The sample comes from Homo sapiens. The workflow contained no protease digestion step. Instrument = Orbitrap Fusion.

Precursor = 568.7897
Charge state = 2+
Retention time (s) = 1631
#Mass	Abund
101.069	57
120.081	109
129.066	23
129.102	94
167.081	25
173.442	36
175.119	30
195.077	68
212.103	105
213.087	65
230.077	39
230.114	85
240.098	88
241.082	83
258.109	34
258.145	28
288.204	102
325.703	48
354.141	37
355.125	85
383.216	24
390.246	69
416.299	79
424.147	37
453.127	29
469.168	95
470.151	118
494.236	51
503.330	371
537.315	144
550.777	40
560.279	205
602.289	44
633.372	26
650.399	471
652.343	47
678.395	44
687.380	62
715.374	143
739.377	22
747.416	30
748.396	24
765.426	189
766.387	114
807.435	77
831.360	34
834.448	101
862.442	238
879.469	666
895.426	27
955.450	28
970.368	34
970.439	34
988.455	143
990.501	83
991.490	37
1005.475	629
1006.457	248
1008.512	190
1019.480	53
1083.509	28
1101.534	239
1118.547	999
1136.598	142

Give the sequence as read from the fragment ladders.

The uncharged mass of the precursor at m/z 568.7897 (2+) is 1135.565 Da.

y series | from C-terminus | start H2O + H+ (19.018):
y2 288.204: +269.186 = a gap that could be L/I + R
y3 416.299: +128.095 = K
y4 503.330: +87.031 = S
y5 650.399: +147.069 = F
y6 765.426: +115.027 = D
y7 879.469: +114.043 = N
y8 1008.512: +129.043 = E
Between the last y ion and the whole peptide (MH+): 128.06 = Q

b ions read from the N-terminal end; the starting point is a proton (1.007):
b2 258.109: +257.102 = a gap that could be A + W, or E + Q
b 1005.475: +747.366 = a gap of unknown composition
From the final b ion to the whole peptide (MH+ minus water): 113.09 = L/I

Between the cleavages of b 1005.475 and y 288.204, by the precursor mass: 156.10 = R

The match is QENDFSKRI (calculated mass 1135.562 Da). The steps do not tell L from I, so the letters chosen there are not shown by the ladders.

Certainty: 99%
Peak annotations: 101.07 a1 | 120.08 imm. F | 230.08 internal ND | 230.11 a2 | 240.10 b2-H2O | 241.08 b2-NH3 | 258.11 b2 | 288.20 y2 | 325.70 y5^2+ | 354.14 b3-H2O | 355.13 b3-NH3 | 383.22 y6^2+ | 416.30 y3 | 469.17 b4-H2O | 470.15 b4-NH3 | 494.24 b8-H2O^2+ | 503.33 y4 | 560.28 precursor-NH3^2+ | 633.37 y5-NH3 | 650.40 y5 | 747.42 y6-H2O | 748.40 y6-NH3 | 765.43 y6 | 831.36 b7-H2O | 862.44 y7-NH3 | 879.47 y7 | 988.46 b8-NH3 | 990.50 y8-H2O | 991.49 y8-NH3 | 1005.48 b8 | 1008.51 y8